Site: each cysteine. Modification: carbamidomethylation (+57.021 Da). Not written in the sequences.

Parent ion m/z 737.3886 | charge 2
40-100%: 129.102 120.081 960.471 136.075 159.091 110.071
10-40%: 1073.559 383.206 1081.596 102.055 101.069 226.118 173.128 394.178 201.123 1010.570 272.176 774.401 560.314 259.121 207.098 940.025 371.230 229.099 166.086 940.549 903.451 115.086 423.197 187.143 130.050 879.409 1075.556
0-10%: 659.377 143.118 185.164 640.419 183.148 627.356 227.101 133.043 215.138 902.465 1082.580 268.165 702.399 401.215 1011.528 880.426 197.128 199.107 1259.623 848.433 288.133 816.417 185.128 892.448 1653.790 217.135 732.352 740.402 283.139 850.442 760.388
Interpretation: ITWIGEDVSGLQR, 99%
Modifications: none | Chemical formula: C65H104N18O21 | Theoretical neutral mass: 1472.7623 Da | Mass error: +0.2 ppm | Explained intensity: 31% | Cleavages seen: 7 of 12 | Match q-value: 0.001 | Protein match: Coactosin-like protein (Cotl1, Q9CQI6) | Residues: 79-91 | Species: Mus musculus | Neutral mass: 1472.763 Da | Order not shown by the fragments: I1-T2, S9-R13
Assignments: 560.31 = y5; 659.38 = y6; 774.40 = y7; 903.45 = y8; 960.47 = y9; 1073.56 = y10; 1259.62 = y11; 215.14 = b2; 401.22 = b3; 197.13 = b2-18; 383.21 = b3-18; 187.14 = a2; 101.07 = Q immonium; 102.06 = E immonium; 159.09 = W immonium

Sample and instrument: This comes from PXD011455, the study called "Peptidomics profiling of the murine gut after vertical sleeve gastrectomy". The sample was taken from Mus musculus. Sample conditions: extract: 80% acetonitrile supernatant, HLB solid phase extraction, reduced and alkylated peptides. No protease digestion was performed before the peptides were measured. Acquisition instrument: Q Exactive.